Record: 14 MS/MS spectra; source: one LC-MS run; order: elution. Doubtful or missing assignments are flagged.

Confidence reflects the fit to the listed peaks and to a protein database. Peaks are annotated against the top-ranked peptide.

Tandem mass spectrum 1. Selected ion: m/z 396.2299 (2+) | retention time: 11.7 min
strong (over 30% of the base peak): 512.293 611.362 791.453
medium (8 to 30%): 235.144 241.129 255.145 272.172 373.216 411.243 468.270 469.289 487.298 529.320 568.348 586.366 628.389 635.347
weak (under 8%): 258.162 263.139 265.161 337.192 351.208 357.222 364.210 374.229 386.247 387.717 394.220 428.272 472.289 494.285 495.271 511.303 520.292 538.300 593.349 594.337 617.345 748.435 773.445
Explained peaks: -
ID: unassigned

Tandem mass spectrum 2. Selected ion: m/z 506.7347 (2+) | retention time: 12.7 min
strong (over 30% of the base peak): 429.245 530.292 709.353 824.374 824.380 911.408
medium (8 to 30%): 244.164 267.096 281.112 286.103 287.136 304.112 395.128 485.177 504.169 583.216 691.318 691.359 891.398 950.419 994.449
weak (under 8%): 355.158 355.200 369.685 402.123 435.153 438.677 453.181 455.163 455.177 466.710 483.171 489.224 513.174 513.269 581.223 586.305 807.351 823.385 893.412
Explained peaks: -
ID: no peptide assigned

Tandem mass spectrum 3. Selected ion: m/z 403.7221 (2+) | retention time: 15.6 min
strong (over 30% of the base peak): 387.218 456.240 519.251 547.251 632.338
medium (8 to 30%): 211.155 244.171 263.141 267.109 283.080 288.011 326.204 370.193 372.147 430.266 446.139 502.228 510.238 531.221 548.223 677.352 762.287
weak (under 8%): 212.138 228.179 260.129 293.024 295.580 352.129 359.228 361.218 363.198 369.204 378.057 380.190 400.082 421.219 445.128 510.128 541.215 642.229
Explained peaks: -
ID: no confident match

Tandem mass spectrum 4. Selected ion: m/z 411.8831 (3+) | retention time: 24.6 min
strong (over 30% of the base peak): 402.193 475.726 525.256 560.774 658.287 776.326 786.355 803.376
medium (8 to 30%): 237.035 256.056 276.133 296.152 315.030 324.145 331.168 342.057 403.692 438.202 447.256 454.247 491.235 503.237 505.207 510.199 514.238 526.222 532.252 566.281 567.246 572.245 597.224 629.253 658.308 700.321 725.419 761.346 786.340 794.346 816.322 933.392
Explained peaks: -
ID: no confident match

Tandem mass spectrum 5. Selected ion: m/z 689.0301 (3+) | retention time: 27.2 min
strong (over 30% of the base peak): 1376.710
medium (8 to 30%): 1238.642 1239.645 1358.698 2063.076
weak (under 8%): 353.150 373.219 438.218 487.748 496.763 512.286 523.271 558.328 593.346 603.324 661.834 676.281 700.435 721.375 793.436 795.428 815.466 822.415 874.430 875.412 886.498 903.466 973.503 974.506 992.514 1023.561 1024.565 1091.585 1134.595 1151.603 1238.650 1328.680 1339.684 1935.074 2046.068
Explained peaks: -
ID: not identified
Some peaks fit a peptide that may have been co-isolated: EAALHVSNVAVVDSNGKPTR, 3+, precursor 688.70. Ions: y3+ 373.219, b8+ 822.415, y9+ 973.503, b10+ 992.514, b11+ 1091.585

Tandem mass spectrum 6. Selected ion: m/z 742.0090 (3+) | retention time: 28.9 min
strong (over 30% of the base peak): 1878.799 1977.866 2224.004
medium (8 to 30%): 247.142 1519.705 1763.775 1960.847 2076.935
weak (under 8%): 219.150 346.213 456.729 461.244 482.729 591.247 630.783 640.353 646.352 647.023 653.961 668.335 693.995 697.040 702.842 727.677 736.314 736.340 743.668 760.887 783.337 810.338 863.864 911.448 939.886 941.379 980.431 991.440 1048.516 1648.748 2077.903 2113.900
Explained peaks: -
ID: no peptide assigned

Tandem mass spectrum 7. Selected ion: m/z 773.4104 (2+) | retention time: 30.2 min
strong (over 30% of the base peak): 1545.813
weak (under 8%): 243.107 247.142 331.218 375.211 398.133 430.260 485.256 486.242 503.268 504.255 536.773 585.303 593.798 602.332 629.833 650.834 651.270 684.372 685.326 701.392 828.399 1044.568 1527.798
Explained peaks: -
ID: none found

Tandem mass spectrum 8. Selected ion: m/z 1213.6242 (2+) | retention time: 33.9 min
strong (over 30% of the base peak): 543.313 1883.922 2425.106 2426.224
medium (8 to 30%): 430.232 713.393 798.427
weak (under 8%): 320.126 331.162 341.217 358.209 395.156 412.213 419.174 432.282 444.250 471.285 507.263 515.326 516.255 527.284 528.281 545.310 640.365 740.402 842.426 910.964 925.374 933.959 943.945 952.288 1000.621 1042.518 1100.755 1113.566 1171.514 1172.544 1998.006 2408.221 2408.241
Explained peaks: -
ID: no reliable match

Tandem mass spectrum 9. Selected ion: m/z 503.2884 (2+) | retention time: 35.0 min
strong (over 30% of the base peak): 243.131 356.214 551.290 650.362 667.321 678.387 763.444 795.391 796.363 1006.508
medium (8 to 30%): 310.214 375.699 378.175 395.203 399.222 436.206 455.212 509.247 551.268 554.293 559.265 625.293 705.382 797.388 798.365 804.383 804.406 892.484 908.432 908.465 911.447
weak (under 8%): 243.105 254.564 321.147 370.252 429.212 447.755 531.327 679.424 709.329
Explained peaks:
- b2+, 243.131
- b3+, 356.214
- y6+, 551.290
- y7+, 650.362
- y8+, 763.444
- y9+, 892.484
ID: IEIVTFIGGG [0.25] / other [0.75]

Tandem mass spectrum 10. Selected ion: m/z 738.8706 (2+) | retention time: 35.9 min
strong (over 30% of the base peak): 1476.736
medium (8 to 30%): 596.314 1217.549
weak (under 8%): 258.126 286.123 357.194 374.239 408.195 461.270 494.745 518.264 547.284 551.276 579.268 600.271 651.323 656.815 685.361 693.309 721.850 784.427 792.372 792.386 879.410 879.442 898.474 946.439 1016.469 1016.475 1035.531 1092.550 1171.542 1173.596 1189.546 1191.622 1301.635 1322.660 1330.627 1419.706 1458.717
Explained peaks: -
ID: unidentified

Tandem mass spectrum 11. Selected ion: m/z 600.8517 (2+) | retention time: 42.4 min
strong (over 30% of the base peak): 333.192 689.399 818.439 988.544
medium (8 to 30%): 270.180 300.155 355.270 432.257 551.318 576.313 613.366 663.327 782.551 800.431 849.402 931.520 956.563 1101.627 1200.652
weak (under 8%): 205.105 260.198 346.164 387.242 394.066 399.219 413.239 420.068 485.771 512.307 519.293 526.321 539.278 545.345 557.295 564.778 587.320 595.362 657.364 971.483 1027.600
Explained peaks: -
ID: unknown

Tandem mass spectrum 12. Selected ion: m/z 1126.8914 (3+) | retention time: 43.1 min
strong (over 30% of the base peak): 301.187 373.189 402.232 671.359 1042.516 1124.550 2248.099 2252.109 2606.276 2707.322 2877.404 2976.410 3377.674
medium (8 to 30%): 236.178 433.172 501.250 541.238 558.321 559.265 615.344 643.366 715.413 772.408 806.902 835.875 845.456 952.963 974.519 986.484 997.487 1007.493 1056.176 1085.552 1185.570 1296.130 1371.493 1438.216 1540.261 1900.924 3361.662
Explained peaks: -
ID: no peptide assigned

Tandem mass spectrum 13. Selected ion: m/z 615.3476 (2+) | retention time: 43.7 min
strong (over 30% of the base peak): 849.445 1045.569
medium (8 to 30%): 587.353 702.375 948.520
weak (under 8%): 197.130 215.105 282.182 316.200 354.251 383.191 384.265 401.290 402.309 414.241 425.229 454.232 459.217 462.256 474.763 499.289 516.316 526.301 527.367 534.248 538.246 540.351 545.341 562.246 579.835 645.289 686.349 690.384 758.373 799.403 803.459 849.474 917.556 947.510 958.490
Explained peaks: -
ID: no confident match

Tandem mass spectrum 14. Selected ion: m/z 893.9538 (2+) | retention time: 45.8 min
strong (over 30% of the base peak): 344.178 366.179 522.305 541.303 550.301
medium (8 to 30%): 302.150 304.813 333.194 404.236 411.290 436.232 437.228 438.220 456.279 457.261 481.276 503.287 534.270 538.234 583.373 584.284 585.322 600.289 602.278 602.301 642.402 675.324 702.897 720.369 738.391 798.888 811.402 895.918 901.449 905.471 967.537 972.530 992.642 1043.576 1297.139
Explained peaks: -
ID: unknown

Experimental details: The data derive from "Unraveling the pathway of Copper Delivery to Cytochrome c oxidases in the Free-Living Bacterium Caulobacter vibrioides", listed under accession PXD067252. The sample was obtained from Caulobacter vibrioides NA1000. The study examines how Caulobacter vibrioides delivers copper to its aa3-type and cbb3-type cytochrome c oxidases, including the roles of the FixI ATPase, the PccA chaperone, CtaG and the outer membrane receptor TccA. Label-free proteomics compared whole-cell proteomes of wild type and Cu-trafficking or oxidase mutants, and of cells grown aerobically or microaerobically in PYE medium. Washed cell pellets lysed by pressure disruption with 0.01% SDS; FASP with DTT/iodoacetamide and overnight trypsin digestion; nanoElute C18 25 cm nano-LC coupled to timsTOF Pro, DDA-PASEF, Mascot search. Sample details: strain: NA1000; material: whole cells. For digestion, trypsin was used. The mass spectrometer used for acquisition was timsTOF Pro.